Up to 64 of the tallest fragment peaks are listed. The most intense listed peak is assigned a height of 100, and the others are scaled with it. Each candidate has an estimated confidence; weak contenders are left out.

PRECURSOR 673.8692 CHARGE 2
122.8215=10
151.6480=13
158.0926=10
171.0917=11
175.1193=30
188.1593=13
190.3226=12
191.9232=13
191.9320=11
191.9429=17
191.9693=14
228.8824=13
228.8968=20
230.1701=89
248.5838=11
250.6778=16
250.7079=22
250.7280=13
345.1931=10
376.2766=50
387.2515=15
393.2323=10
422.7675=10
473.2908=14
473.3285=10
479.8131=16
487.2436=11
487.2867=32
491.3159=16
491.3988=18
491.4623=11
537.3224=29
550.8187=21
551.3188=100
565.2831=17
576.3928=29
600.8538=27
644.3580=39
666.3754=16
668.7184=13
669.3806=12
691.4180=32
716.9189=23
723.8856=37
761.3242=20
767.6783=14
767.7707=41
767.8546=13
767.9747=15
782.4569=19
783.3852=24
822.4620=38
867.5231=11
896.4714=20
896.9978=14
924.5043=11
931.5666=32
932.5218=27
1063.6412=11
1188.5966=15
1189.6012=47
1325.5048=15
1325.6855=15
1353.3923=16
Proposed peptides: {"[+229.1629]-YGDFAILYR": "90%"}
Calculated mass: 1345.7233 Da
Mass error: +0.4 ppm
Share of listed intensity explained: 16%
Neutral mass: 1345.724 Da
Order taken from the database: G2-D3, F4-A5, L7-Y8
Assigned peaks:
122.8215=10 ?
151.6480=13 ?
158.0926=10 y1-NH3
171.0917=11 ?
175.1193=30 y1
188.1593=13 ?
190.3226=12 ?
191.9232=13 ?
191.9320=11 ?
191.9429=17 ?
191.9693=14 ?
228.8824=13 ?
228.8968=20 ?
230.1701=89 tag ion
248.5838=11 ?
250.6778=16 ?
250.7079=22 ?
250.7280=13 ?
345.1931=10 ?
376.2766=50 ?
387.2515=15 ?
393.2323=10 b1
422.7675=10 ?
473.2908=14 ?
473.3285=10 ?
479.8131=16 ?
487.2436=11 ?
487.2867=32 ?
491.3159=16 ?
491.3988=18 ?
491.4623=11 ?
537.3224=29 ?
550.8187=21 ?
551.3188=100 ?
565.2831=17 b3
576.3928=29 ?
600.8538=27 ?
644.3580=39 ?
666.3754=16 ?
668.7184=13 ?
669.3806=12 ?
691.4180=32 ?
716.9189=23 ?
723.8856=37 ?
761.3242=20 ?
767.6783=14 ?
767.7707=41 ?
767.8546=13 ?
767.9747=15 ?
782.4569=19 y6
783.3852=24 b5
822.4620=38 ?
867.5231=11 ?
896.4714=20 b6
896.9978=14 ?
924.5043=11 ?
931.5666=32 ?
932.5218=27 ?
1063.6412=11 ?
1188.5966=15 ?
1189.6012=47 ?
1325.5048=15 ?
1325.6855=15 ?
1353.3923=16 ?

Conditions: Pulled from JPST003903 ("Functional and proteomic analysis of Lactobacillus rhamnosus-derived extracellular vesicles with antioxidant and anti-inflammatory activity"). The sample comes from Lacticaseibacillus rhamnosus. Recorded for this sample: strain: BS-Pro-8 (KCTC 15876BP); material: bacterial vesicles (extracellular vesicles and cell-derived vesicles, pooled); method: TMT 6-plex, nano-LC C18, Orbitrap Exploris 480; tmt channels: extracellular vesicles and cell-derived vesicles. The protease here was trypsin. Fragmentation was done with HCD.